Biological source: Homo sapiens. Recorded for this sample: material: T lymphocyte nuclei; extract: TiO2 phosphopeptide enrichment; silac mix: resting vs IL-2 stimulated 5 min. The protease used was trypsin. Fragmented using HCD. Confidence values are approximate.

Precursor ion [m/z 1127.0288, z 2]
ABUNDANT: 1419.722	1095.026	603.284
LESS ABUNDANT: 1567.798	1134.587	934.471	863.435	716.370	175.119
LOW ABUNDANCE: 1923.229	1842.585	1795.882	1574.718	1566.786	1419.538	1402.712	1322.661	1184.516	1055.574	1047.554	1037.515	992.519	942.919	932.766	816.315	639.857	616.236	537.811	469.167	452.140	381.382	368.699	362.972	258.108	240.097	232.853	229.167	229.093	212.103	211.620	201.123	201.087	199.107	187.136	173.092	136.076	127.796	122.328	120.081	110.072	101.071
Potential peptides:
  AEQEN(+0.98)NFPTSSIAFLGQNER (0.40)
  AEQENN(+0.98)FPTSSIAFLGQNER (0.40)
  AEQENNFPTSSIAFLGQNER via the M+1 peak (0.15)
Protein match: E3 ubiquitin-protein ligase UBR5 (UBR5, O95071)
Protein positions: 778-797
Precursor neutral mass: 2252.043 Da
Peak identities, taking the likeliest candidate:
y13	1419.722
y5	603.284
y8	934.471
y6	716.370
y7	863.435
y1	175.119
y14 isotope	1567.798
y10	1134.587
int. EQ	258.108
y14	1566.786
y12	1322.661
imm Q	101.071
y9	1047.554
imm F	120.081
b7-H2O	816.315
int. EQ-H2O	240.097
int. PT	199.107
b2	201.087
a2	173.092
int. SI	201.123